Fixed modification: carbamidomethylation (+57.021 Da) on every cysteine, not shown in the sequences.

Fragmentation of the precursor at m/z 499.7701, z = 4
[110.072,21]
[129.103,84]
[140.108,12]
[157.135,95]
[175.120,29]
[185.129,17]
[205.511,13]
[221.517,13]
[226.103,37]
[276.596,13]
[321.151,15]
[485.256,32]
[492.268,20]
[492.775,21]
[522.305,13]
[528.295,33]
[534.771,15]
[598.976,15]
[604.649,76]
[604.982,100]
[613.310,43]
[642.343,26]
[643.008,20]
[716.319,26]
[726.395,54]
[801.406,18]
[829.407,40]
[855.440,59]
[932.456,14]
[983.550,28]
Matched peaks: 175.120 (y1); 485.256 (y3); 613.310 (y4); 726.395 (y5); 855.440 (y6); 492.268 (y7(2+)); 604.649 (y14(3+)); 642.343 (y15(3+)); 185.129 (b2); 321.151 (y2-17); 157.135 (a2); 492.775 (y7(2+) isotope); 604.982 (y14(3+) isotope)
Putative IDs:
1) ALDDIRESIKELQFYR (0.99)
Error: +4.4 ppm
Protein match: Oligoribonuclease, mitochondrial (REXO2, A0A6J0TLV9)
Residues: 211-226
Protein's organism: Pogona vitticeps
Order not fixed by the main ion series: D3-I9, F14-Y15

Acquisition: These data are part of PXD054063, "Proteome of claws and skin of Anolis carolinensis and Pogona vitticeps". Organisms in this study: Anolis carolinensis and Pogona vitticeps. Recorded for this sample: material: back skin. Proteolytic enzyme: trypsin. Note that the data were acquired on Orbitrap Exploris 480 with HCD fragmentation.